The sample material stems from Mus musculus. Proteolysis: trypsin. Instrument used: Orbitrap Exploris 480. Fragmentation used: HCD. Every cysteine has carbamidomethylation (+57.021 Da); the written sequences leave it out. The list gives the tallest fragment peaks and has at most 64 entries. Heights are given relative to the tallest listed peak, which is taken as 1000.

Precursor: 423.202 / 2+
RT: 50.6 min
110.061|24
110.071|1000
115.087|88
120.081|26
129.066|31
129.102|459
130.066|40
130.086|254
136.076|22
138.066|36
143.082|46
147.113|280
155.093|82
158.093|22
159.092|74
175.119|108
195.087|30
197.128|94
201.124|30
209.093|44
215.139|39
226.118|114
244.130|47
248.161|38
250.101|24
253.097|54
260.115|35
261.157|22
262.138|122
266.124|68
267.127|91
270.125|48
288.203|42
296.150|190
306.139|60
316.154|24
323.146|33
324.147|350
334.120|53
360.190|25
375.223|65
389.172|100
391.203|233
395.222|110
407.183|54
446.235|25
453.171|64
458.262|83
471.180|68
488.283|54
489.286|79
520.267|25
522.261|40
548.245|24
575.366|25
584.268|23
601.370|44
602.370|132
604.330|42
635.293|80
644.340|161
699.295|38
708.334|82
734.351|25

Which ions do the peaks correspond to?
m/z 147.113: y1
m/z 262.138: y2
m/z 375.223: y3
m/z 734.351: y6
m/z 471.180: b4
m/z 584.268: b5
m/z 699.295: b6
m/z 129.102: y1-H2O
m/z 130.086: y1-NH3
m/z 244.130: y2-H2O
m/z 458.262: y4-H2O

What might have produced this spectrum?
(-17.03)-QEETIDK
Chance of being right: 0.90

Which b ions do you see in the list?
b4, b5 and b6.